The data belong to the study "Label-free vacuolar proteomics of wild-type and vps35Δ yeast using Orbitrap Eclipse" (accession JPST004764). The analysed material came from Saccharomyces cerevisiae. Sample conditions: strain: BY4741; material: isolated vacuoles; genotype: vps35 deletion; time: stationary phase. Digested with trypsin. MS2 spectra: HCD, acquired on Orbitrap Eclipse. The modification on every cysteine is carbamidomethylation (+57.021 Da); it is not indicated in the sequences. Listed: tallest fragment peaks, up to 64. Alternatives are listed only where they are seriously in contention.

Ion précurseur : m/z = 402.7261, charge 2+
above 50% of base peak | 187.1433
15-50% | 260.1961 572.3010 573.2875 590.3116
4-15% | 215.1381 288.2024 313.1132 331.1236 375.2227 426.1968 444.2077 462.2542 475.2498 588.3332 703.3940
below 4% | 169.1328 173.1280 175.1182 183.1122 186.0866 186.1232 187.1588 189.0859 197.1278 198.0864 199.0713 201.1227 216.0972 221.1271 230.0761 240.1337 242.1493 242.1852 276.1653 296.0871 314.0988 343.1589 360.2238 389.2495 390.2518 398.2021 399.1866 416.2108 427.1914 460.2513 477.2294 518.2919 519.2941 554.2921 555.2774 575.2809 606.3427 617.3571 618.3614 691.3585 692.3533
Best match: TIQSDIK (prob. 0.98)
Monoisotopic mass: 803.4389 Da
Precursor error: -1.5 ppm
Explained intensity: 75%
Cleavages seen: 5 of 6
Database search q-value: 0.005
Order taken from the database: I6-K7
Explained peaks:
260.20  y2
375.22  y3
462.25  y4
590.31  y5
703.39  y6
215.14  b2
242.19  y2-H2O
572.30  y5-H2O
573.29  y5-NH3
197.13  b2-H2O
187.14  a2
198.09  int QS-H2O
216.10  int QS
242.15  int IQ
313.11  int QSD-H2O
331.12  int QSD
444.21  int IQSD